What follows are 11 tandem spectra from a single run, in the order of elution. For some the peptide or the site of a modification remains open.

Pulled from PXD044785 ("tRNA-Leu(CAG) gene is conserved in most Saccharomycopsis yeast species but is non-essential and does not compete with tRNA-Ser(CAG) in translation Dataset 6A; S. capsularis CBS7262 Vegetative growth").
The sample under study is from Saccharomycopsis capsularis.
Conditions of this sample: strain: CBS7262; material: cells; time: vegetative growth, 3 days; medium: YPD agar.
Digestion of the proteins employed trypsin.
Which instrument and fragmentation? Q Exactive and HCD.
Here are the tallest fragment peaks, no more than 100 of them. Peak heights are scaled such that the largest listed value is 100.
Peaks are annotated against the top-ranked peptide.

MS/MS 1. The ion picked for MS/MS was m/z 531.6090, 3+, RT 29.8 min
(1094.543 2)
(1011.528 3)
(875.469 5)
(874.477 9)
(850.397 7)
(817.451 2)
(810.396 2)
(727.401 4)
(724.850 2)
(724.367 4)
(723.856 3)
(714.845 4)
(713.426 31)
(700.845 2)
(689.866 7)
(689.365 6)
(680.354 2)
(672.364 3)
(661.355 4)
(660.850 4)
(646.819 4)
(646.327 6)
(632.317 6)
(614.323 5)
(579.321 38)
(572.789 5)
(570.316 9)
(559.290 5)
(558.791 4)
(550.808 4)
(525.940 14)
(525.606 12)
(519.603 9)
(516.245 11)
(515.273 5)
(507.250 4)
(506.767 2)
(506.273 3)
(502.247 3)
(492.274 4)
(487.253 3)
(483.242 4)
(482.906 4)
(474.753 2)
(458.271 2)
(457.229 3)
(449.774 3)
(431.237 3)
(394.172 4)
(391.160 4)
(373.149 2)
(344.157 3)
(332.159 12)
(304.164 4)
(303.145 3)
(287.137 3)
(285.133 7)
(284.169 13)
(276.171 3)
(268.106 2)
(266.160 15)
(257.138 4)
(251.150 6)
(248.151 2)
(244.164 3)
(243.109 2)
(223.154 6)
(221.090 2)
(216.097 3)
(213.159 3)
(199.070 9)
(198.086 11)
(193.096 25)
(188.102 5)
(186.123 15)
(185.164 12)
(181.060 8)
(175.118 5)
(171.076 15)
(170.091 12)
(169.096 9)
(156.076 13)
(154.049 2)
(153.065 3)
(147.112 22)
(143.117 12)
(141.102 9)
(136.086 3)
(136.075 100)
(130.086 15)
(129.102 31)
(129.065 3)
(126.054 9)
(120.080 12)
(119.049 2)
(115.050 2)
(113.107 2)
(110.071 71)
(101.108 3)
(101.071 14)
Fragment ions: imm(Y) = 136.075, imm(H) = 110.071, y10++ = 579.321, y1-H2O = 129.102, int GY-CO = 193.096, y1 = 147.112, y2-H2O = 266.160, y1-NH3 = 130.086, a1 = 101.071, prec-H2O+++ M+1 = 525.940, y2 = 284.169, prec-H2O+++ = 525.606, imm(F) = 120.080, b10-H2O++ = 516.245, b2-H2O = 198.086, y10-H2O++ = 570.316, b2-NH3 = 199.070, int FH = 285.133, y12++ M+1 = 689.866, b12-H2O++ = 646.327, y12++ = 689.365, b11-H2O++ = 572.789, a2 = 188.102, y11++ M+1 = 661.355, b13-H2O++ = 714.845, y11++ = 660.850, int FH-CO = 257.138, y9++ = 550.808, y13-NH3++ = 724.367, b12-NH3++ = 646.819, b2 = 216.097, b13++ = 723.856, int TK[Methyl] = 244.164, int GGQT = 344.157, y3 = 431.237, imm(K) = 101.108, y12-H2O++ = 680.354, int GG = 115.050, y7++ = 458.271, int GY = 221.090, int GGQ = 243.109
Candidate sequences:
- QSGYGGQTK[Methyl]QIFHK - 85%

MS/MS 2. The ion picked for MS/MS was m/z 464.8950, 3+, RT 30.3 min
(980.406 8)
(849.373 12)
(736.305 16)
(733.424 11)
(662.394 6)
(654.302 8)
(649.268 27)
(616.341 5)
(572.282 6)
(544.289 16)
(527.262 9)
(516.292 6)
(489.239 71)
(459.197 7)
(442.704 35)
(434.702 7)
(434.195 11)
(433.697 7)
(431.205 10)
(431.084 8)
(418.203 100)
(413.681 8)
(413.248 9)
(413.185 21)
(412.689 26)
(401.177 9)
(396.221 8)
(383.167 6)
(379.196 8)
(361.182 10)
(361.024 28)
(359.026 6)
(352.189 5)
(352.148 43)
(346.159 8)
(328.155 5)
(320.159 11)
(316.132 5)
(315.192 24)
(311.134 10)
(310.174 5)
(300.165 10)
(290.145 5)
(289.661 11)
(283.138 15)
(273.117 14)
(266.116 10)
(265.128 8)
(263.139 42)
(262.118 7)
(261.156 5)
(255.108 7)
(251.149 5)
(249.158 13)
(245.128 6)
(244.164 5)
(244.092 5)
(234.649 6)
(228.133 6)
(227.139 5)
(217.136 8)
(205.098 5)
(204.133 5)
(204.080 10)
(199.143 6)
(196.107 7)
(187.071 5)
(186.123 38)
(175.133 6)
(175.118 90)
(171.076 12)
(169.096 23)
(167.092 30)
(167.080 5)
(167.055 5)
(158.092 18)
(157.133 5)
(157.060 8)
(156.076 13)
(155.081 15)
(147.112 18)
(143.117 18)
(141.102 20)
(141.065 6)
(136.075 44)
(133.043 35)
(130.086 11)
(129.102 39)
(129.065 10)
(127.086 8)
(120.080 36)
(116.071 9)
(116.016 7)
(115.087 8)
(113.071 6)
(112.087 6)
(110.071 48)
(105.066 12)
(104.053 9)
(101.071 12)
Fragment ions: y4 = 418.203, y1 = 175.118, y5 = 489.239, imm(C(cam)) = 133.043, y6 = 649.268, y1-NH3 = 158.092, y7 = 736.305, b4 = 544.289, y2-NH3 = 273.117, y3 = 361.182, int NK[Carbamidomethyl]M = 431.205, b3 = 413.248, b4-NH3 = 527.262, y4-NH3 = 401.177, imm(M) = 104.053, b3-NH3 = 396.221, b2 = 228.133, a4 = 516.292, imm(R-NH3) = 112.087, int GAD = 244.092, y6-H2O++ = 316.132, y2 = 290.145
Candidate sequences:
- INK[Carbamidomethyl]MLSC[Carbamidomethyl]AGADR - 75%

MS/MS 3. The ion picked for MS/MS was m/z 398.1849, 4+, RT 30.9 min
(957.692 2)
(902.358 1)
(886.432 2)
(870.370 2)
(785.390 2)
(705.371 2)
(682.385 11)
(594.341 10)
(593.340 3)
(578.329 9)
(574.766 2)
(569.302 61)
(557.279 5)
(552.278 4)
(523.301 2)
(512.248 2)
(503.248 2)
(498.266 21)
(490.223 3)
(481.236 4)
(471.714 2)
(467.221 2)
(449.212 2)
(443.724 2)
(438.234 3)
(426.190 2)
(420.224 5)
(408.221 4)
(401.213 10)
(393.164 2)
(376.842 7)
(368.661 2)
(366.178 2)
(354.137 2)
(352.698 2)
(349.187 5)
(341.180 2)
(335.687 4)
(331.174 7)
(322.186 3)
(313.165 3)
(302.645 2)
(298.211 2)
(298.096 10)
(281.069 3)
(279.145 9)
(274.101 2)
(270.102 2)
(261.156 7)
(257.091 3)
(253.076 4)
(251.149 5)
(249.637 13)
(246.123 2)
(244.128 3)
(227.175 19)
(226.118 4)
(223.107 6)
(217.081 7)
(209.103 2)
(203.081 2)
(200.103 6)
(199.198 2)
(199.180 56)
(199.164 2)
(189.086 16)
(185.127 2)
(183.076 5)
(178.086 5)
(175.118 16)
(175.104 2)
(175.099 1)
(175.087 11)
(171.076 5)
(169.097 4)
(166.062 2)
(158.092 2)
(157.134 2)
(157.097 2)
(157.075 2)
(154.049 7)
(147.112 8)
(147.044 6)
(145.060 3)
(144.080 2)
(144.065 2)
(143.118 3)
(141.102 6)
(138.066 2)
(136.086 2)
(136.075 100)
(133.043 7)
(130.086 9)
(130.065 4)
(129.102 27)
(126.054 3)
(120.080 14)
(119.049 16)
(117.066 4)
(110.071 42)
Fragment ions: imm(Y) = 136.075, imm(H) = 110.071, y1-H2O = 129.102, y4++ = 279.145, y1-NH3 = 130.086, y1 = 147.112, imm(C(cam)) = 133.043, y2-H2O = 331.174, a2 = 223.107, y3 = 420.224, y4 = 557.279, y2 = 349.187, y5++ = 335.687, int SGV-H2O = 226.118, int SGV = 244.128, int LHA = 322.186, y7 = 886.432, y8-H2O++ = 503.248, y6 = 785.390, y8++ = 512.248, int HTD = 354.137, y7++ = 443.724, int HTDL = 467.221, int DLH = 366.178, y2++ = 175.099
Candidate sequences:
- YSGVC[Carbamidomethyl]HTDLHAW[Oxidation]K - 75%

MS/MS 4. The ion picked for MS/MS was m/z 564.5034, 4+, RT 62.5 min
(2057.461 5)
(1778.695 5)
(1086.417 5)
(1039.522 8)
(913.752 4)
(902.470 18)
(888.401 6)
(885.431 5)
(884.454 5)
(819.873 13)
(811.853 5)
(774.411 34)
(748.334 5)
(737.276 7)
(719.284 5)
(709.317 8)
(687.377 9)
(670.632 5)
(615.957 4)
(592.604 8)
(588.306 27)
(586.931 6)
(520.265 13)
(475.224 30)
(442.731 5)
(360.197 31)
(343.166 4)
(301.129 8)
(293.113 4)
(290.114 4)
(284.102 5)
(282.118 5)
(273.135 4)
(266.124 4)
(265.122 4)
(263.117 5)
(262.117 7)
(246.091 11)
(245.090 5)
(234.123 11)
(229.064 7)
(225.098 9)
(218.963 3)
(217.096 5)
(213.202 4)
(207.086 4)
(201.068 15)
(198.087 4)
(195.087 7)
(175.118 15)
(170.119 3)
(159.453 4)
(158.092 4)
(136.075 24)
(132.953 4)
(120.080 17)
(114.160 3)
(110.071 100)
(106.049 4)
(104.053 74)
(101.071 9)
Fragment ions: nothing assigned
Candidate sequences: unidentified

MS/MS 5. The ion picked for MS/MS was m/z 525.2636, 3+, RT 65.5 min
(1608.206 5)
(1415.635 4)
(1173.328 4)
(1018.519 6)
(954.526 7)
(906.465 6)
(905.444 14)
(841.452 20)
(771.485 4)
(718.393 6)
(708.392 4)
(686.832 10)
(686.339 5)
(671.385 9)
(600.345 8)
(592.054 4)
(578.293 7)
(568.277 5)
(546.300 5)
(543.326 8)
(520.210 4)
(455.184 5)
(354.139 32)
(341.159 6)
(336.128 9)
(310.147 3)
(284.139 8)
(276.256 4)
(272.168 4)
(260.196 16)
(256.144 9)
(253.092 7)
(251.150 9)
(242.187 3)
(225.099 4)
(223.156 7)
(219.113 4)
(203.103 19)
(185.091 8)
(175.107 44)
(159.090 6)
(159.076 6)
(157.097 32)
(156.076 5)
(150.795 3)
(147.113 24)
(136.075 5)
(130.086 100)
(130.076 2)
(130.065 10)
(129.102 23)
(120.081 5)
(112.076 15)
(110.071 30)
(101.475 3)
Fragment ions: y1-NH3 = 130.086, int TDH = 354.139, imm(H) = 110.071, y1 = 147.113, y1-H2O = 129.102, y8-CH4SO = 841.452, y2 = 260.196, y8 = 905.444, y6 = 671.385, int TDH-H2O = 336.128, y5 = 600.345, y4 = 543.326, y10++ = 578.293, int GPW = 341.159, imm(W) = 159.090, y9 = 1018.519, int TTDH = 455.184, y12++ = 686.339, y10-CH4SO++ = 546.300, y4++ = 272.168, y2-H2O = 242.187
Candidate sequences:
- VTTDHISM[Oxidation]AGPWLK with an M+2 precursor - 90%

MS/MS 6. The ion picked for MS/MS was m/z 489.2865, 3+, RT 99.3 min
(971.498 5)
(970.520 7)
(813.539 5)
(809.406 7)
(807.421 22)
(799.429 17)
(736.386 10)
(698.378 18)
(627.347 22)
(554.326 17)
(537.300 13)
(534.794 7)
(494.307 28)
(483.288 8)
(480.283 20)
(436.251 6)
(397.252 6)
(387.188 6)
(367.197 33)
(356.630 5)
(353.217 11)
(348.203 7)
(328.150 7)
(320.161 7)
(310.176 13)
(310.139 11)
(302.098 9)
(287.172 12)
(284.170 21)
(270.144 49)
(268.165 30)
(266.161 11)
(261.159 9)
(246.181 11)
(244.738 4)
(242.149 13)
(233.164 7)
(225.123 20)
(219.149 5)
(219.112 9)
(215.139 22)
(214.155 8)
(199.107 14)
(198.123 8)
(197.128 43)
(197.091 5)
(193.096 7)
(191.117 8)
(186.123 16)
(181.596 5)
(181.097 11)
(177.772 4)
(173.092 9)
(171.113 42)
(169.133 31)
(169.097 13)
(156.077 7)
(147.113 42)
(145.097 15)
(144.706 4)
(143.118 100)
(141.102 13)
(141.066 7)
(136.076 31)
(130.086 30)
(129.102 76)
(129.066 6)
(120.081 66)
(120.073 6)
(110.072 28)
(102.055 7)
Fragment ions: y1-H2O = 129.102, imm(F) = 120.081, b2-NH3 = 270.144, y1 = 147.113, y3 = 367.197, imm(Y) = 136.076, y1-NH3 = 130.086, int PVA = 268.165, y5 = 627.347, y4 = 480.283, y6 = 698.378, y7 = 799.429, b5 = 554.326, b4++ = 242.149, y2 = 310.176, b5-NH3 = 537.300, b2 = 287.172, b4 = 483.288, int TAF = 320.161
Candidate sequences:
- TK[Carbamidomethyl]PVALTAFLGYK - 70%

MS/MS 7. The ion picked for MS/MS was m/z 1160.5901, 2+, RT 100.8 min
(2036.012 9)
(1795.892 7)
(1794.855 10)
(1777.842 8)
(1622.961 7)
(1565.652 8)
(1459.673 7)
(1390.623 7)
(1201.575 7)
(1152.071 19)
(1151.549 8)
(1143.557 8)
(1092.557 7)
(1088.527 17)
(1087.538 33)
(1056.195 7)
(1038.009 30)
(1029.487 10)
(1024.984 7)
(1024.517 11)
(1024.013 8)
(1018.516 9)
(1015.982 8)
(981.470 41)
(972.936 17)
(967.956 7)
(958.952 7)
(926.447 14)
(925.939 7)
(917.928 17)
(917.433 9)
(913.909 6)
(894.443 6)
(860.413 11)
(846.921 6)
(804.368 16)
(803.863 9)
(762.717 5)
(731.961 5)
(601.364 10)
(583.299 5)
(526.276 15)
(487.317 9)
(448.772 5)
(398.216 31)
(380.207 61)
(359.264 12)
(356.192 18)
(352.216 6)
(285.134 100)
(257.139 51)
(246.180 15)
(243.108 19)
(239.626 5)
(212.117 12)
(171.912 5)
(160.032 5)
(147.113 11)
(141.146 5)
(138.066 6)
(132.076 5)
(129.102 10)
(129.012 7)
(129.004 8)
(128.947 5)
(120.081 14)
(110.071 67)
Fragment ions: b2 = 285.134, imm(H) = 110.071, b3-H2O = 380.207, a2 = 257.139, b17++ = 981.470, b19++ = 1087.538, b3 = 398.216, b18++ = 1038.009, int NQ = 243.108, prec-NH3++ = 1152.071, int INQ = 356.192, b16++ M+1 = 917.928, b17-NH3++ = 972.936, b14++ M+1 = 804.368, b4 = 526.276, y2 = 246.180, imm(F) = 120.081, y3 = 359.264, b15++ = 860.413, y1 = 147.113, b18-NH3++ = 1029.487, y1-H2O = 129.102, y5 = 601.364, y18++ = 1018.516, b14++ = 803.863, b16++ = 917.433, y4 = 487.317, b13 = 1459.673, b11 = 1201.575, b5 = 583.299
Candidate sequences:
- HFIQGGSFGNREEFINQLVK - 99%

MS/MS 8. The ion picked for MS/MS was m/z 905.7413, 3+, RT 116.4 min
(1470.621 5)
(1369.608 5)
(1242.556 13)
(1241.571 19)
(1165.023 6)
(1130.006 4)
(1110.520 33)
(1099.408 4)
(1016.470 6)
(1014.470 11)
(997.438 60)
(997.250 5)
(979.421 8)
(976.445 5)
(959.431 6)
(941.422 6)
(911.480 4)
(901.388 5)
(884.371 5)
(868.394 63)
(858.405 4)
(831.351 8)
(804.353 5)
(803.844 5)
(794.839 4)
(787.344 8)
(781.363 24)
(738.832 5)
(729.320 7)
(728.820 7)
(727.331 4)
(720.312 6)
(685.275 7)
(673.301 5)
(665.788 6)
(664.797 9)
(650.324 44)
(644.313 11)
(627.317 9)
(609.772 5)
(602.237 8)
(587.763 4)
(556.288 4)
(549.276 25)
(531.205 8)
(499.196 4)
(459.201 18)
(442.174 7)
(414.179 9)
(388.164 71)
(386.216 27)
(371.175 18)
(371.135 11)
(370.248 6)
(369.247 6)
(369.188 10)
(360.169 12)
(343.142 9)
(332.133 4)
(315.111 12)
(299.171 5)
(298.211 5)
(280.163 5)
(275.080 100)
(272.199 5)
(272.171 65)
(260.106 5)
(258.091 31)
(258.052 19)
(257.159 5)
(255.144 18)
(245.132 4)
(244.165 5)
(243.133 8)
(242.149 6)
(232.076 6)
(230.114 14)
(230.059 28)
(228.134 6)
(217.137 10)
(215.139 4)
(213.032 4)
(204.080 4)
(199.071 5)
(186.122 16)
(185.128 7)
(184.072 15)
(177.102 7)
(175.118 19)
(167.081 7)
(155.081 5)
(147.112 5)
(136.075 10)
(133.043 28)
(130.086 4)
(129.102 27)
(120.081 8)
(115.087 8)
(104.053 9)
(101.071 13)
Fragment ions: b2 = 275.080, b3 = 388.164, y2 = 272.171, y7 = 868.394, y8 = 997.438, y5 = 650.324, y9 = 1110.520, int PC[Carbamidomethyl] = 258.091, a1 = 133.043, y3 = 386.216, y4 = 549.276, y6 = 781.363, y10 = 1241.571, b2-NH3 = 258.052, y1 = 175.118, int PC[Carbamidomethyl]I = 371.175, y2-NH3 = 255.144, b4 = 459.201, int GK = 186.122, int TQ = 230.114, imm(Q) = 101.071, a3 = 360.169, b6 = 644.313, b3-NH3 = 371.135, y3-NH3 = 369.188, imm(Y) = 136.075, int ML-CO = 217.137, imm(M) = 104.053, b12-H2O++ = 664.797, int PC[Carbamidomethyl]IC[Carbamidomethyl]A = 602.237, int LE = 243.133, int PC[Carbamidomethyl]IC[Carbamidomethyl] = 531.205, y8-H2O = 979.421, b4-NH3 = 442.174, b13-NH3++ = 729.320, b13-H2O++ = 728.820, int LA = 185.128, int C[Carbamidomethyl]A = 232.076, int NL = 228.134, int LAG = 242.149, int QM = 260.106, int AGK = 257.159, y11 = 1369.608, b8-NH3 = 884.371, int NLA = 299.171, int C[Carbamidomethyl]A-CO = 204.080, int ML = 245.132, b10++ = 587.763, b5-NH3 = 499.196, b14-NH3++ = 794.839, int LE-CO = 215.139
Candidate sequences:
- C[Carbamidomethyl]NLAGKPC[Carbamidomethyl]IC[Carbamidomethyl]ATQMLESMTYNPR - 99%

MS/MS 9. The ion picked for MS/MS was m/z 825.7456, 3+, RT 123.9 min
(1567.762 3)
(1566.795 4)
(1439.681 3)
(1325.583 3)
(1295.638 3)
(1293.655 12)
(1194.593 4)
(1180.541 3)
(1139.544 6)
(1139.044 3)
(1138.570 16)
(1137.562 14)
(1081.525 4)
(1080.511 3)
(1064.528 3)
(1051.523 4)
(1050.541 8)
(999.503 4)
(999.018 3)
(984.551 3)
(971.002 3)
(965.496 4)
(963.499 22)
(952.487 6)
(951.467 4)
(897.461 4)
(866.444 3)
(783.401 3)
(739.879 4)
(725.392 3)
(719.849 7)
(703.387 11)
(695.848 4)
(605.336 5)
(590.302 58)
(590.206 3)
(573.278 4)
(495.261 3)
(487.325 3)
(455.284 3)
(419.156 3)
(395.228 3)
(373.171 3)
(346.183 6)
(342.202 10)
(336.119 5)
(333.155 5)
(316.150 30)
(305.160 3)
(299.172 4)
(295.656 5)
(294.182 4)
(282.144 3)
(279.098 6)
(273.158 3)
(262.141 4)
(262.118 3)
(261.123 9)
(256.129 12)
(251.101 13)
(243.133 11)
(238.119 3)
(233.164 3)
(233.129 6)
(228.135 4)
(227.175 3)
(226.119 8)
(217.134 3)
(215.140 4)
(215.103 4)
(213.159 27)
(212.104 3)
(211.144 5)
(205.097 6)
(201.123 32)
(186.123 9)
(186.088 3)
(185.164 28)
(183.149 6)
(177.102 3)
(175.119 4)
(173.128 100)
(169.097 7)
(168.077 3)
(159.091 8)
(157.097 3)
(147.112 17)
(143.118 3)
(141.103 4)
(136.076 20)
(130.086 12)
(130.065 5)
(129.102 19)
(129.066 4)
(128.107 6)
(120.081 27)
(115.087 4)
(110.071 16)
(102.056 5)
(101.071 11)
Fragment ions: a2 = 173.128, y6 = 590.302, b2 = 201.123, b3 = 316.150, imm(F) = 120.081, y9 = 963.499, imm(Y) = 136.076, int GV-CO = 129.102, y11 M+1 = 1138.570, y11 = 1137.562, int DY-CO = 251.101, y13 = 1293.655, y7 = 703.387, int GA-CO = 101.071, int PY = 261.123, y10 = 1050.541, y4 = 346.183, int DY = 279.098, int PY-CO = 233.129, int GF = 205.097, int LP-CO = 183.149, int DYG = 336.119, y6++ = 295.656, int GFGA = 333.155, int LP = 211.144, y1 = 175.119, int GAV = 228.135, y14++ = 739.879, int VD = 215.103, y6-NH3 = 573.278, int GA = 129.066, y15++ = 783.401, int GV = 157.097, int GF-CO = 177.102, int SK[Carbamidomethyl] = 273.158, int GFG = 262.118, y20++ = 999.018, y8 = 866.444
Candidate sequences:
- TVDYGFGAVSK[Carbamidomethyl]GVSSPYLPFGGGR - 75%

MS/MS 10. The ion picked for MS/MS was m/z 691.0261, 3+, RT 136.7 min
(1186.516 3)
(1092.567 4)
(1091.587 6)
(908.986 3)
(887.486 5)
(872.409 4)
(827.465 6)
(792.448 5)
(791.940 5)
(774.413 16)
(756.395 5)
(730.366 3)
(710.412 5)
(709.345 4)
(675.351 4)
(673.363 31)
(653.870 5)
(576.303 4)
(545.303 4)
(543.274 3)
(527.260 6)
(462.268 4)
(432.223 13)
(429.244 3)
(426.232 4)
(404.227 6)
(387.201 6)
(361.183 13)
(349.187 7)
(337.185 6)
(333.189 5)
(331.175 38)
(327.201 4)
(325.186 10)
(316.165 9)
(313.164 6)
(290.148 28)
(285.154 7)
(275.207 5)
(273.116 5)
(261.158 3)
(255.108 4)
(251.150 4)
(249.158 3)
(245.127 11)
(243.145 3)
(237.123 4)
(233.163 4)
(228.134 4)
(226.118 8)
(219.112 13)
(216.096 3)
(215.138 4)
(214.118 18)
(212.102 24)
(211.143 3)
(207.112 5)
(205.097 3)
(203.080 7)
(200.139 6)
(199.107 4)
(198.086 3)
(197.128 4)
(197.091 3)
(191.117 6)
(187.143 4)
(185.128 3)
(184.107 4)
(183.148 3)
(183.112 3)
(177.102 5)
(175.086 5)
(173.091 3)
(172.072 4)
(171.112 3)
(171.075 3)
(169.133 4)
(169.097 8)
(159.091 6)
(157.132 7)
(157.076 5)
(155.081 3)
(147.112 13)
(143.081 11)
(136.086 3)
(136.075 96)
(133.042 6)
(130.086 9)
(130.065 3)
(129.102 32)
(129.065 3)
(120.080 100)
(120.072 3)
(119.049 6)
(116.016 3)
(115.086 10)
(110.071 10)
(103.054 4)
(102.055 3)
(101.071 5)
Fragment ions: imm(F) = 120.080, imm(Y) = 136.075, y2-H2O = 331.175, y1-H2O = 129.102, y5 = 673.363, b3 = 290.148, int PN = 212.102, y6 = 774.413, y1 = 147.112, b4 = 361.183, b5 = 432.223, int AF = 219.112, b2 = 143.081, a2 = 115.086, int PNL = 325.186, y1-NH3 = 130.086, int LW[Oxidation] = 316.165, y2 = 349.187, int IGN = 285.154, int AI-CO = 157.132, a5 = 404.227, int PNLW[Oxidation] = 527.260, int AF-CO = 191.117, int NL-CO = 200.139, y9 = 1091.587, y5++ = 337.185, imm(W) = 159.091, int GNT = 273.116, a4 = 333.189, y7 = 887.486, int GF-CO = 177.102, y6-H2O = 756.395, b6 = 545.303, int FL-CO = 233.163, int GNT-H2O = 255.108, int PN-CO = 184.107, int NL = 228.134, y4 = 576.303, y3 = 462.268, int GN = 172.072, int LT-CO = 187.143, int LTPN = 426.232, int LT = 215.138, int LT-H2O = 197.128, int TP = 199.107, int NT = 216.096, int AI = 185.128, int NT-H2O = 198.086, int IG = 171.112, int FL = 261.158, int GF = 205.097
Candidate sequences:
- AAFAAIGNTYGFLTPNLW[Oxidation]K - 65%
- AAFAAIGNTYGFLTP[Oxidation]NLWK - 5%
The peaks do not settle the modification site.

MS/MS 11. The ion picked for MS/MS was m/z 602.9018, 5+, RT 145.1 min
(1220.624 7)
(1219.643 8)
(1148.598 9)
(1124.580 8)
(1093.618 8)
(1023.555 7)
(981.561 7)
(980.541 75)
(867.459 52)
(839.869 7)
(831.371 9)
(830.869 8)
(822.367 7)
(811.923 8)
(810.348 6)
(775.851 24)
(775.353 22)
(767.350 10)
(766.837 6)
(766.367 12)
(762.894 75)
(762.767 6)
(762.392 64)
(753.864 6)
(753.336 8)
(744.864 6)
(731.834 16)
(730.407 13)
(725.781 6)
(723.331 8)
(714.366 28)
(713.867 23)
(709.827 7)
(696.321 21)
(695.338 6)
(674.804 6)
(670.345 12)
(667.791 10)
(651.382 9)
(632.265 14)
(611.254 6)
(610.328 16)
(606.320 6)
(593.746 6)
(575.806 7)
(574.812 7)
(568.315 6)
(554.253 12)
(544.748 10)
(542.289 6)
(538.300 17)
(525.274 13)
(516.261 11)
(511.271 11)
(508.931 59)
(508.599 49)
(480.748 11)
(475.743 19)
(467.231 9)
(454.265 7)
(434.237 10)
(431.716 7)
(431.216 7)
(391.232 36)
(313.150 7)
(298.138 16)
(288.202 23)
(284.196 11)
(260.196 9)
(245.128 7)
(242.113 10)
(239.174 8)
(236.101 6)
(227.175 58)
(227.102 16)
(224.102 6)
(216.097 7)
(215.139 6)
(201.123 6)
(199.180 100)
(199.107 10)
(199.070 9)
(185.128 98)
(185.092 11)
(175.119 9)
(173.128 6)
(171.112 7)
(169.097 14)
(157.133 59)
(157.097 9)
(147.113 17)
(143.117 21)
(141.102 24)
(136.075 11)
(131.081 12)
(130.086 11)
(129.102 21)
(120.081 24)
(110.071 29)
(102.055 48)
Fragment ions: imm(E) = 102.055, imm(H) = 110.071, imm(F) = 120.081, a2 = 141.102, y14++ M+1 = 775.851, y14++ = 775.353, y12++ = 696.321, y1-H2O = 129.102, b9++ = 475.743, y1 = 147.113, b12++ = 610.328, y13++ = 731.834, b3 = 298.138, b2 = 169.097, b10++ = 525.274, y14-H2O++ = 766.367, y1-NH3 = 130.086, b10-H2O++ = 516.261, imm(Y) = 136.075, y2 = 260.196, y15-NH3++ = 831.371, y15-H2O++ = 830.869, y13-NH3++ = 723.331, b12 = 1219.643, y15++ = 839.869, y14-NH3++ = 766.837
Candidate sequences:
- APEALFHPSVLGLESAGIDETTYNSILK and a potassium ion in place of a proton (+37.956 Da), position not fixed by the fragments - 40%